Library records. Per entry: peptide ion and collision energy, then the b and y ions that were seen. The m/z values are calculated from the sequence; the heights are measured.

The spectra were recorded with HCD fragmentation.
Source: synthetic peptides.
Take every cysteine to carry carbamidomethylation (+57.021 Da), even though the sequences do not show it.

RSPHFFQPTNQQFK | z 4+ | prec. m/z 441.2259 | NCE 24
mass=147.113; height=1100; assignment=y1 | mass=239.630; height=1400; assignment=b4^2 | mass=294.181; height=800; assignment=y2 | mass=313.164; height=1500; assignment=b5^2 |
mass=341.193; height=200; assignment=b3 | mass=366.854; height=2200; assignment=b9^3 | mass=386.698; height=2300; assignment=b6^2 | mass=422.240; height=800; assignment=y3 |
mass=431.725; height=1300; assignment=y7^2 | mass=447.555; height=200; assignment=b11^3 | mass=450.727; height=10000; assignment=b7^2 | mass=478.252; height=1500; assignment=b4 |
mass=549.778; height=500; assignment=b9^2 | mass=550.298; height=1400; assignment=y4 | mass=569.288; height=700; assignment=y9^2 | mass=625.320; height=500; assignment=b5 |
mass=664.341; height=5801; assignment=y5 | mass=765.389; height=600; assignment=y6 | mass=772.389; height=600; assignment=b6 | mass=900.448; height=500; assignment=b7

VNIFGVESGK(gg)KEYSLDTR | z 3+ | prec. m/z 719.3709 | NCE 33
mass=175.119; height=500; assignment=y1 | mass=214.119; height=10000; assignment=b2 | mass=276.167; height=8901; assignment=y2 | mass=327.203; height=1700; assignment=b3 |
mass=391.194; height=500; assignment=y3 | mass=504.278; height=200; assignment=y4 | mass=506.259; height=100; assignment=y8^2 | mass=531.293; height=200; assignment=b5 |
mass=591.310; height=1200; assignment=y5 | mass=627.328; height=300; assignment=y9^2 | mass=655.839; height=700; assignment=y10^2 | mass=699.355; height=2000; assignment=y11^2 |
mass=754.373; height=1600; assignment=y6 | mass=763.876; height=1700; assignment=y12^2 | mass=813.410; height=1000; assignment=y13^2 | mass=841.921; height=5098; assignment=y14^2 |
mass=883.416; height=1899; assignment=y7 | mass=915.455; height=5801; assignment=y15^2 | mass=971.997; height=1600; assignment=y16^2 | mass=1011.511; height=1801; assignment=y8 |
mass=1029.019; height=500; assignment=y17^2 | mass=1253.648; height=300; assignment=y9 | mass=1310.670; height=700; assignment=y10 | mass=1397.702; height=900; assignment=y11 |
mass=1526.745; height=400; assignment=y12 | mass=1682.834; height=100; assignment=y14

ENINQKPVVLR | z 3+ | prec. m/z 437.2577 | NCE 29
mass=175.119; height=300; assignment=y1 | mass=244.093; height=1300; assignment=b2 | mass=288.203; height=400; assignment=y2 | mass=292.200; height=200; assignment=y5^2 |
mass=356.247; height=3999; assignment=y6^2 | mass=357.177; height=300; assignment=b3 | mass=387.271; height=1100; assignment=y3 | mass=420.277; height=300; assignment=y7^2 |
mass=471.220; height=400; assignment=b4 | mass=477.298; height=2100; assignment=y8^2 | mass=486.340; height=300; assignment=y4 | mass=533.840; height=1000; assignment=y9^2 |
mass=583.393; height=800; assignment=y5 | mass=590.862; height=200; assignment=y10^2 | mass=599.278; height=900; assignment=b5 | mass=711.488; height=10000; assignment=y6 |
mass=839.546; height=600; assignment=y7 | mass=953.589; height=400; assignment=y8

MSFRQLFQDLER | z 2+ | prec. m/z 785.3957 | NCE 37
mass=175.119; height=8901; assignment=y1 | mass=219.080; height=1200; assignment=b2 | mass=304.162; height=800; assignment=y2 | mass=366.148; height=200; assignment=b3 |
mass=382.200; height=700; assignment=b6^2 | mass=417.246; height=10000; assignment=y3 | mass=455.734; height=100; assignment=b7^2 | mass=519.763; height=200; assignment=b8^2 |
mass=522.249; height=2400; assignment=b4 | mass=532.273; height=1200; assignment=y4 | mass=577.277; height=500; assignment=b9^2 | mass=602.825; height=300; assignment=y9^2 |
mass=650.308; height=900; assignment=b5 | mass=660.331; height=1600; assignment=y5 | mass=676.359; height=500; assignment=y10^2 | mass=719.875; height=300; assignment=y11^2 |
mass=763.392; height=1801; assignment=b6 | mass=807.400; height=3799; assignment=y6 | mass=910.460; height=1600; assignment=b7 | mass=920.484; height=3201; assignment=y7 |
mass=1038.519; height=900; assignment=b8 | mass=1048.542; height=3000; assignment=y8 | mass=1153.546; height=8398; assignment=b9 | mass=1266.630; height=600; assignment=b10 |
mass=1395.673; height=1400; assignment=b11

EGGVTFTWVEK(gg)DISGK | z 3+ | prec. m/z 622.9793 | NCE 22
mass=187.071; height=100; assignment=b2 | mass=204.134; height=300; assignment=y2 | mass=244.093; height=100; assignment=b3 | mass=291.166; height=400; assignment=y3 |
mass=343.161; height=100; assignment=b4 | mass=381.211; height=400; assignment=y6^2 | mass=404.250; height=200; assignment=y4 | mass=445.733; height=700; assignment=y7^2 |
mass=495.267; height=900; assignment=y8^2 | mass=519.277; height=300; assignment=y5 | mass=588.306; height=1100; assignment=y9^2 | mass=638.830; height=2700; assignment=y10^2 |
mass=712.364; height=4800; assignment=y11^2 | mass=761.415; height=300; assignment=y6 | mass=762.888; height=10000; assignment=y12^2 | mass=812.422; height=300; assignment=y13^2 |
mass=840.933; height=600; assignment=y14^2 | mass=869.444; height=400; assignment=y15^2 | mass=890.458; height=700; assignment=y7 | mass=989.526; height=500; assignment=y8 |
mass=1175.605; height=200; assignment=y9

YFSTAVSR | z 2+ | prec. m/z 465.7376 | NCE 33
mass=175.119; height=1000; assignment=y1 | mass=262.151; height=400; assignment=y2 | mass=311.139; height=800; assignment=b2 | mass=361.219; height=600; assignment=y3 |
mass=432.257; height=1200; assignment=y4 | mass=533.304; height=1500; assignment=y5 | mass=620.336; height=10000; assignment=y6 | mass=767.405; height=1899; assignment=y7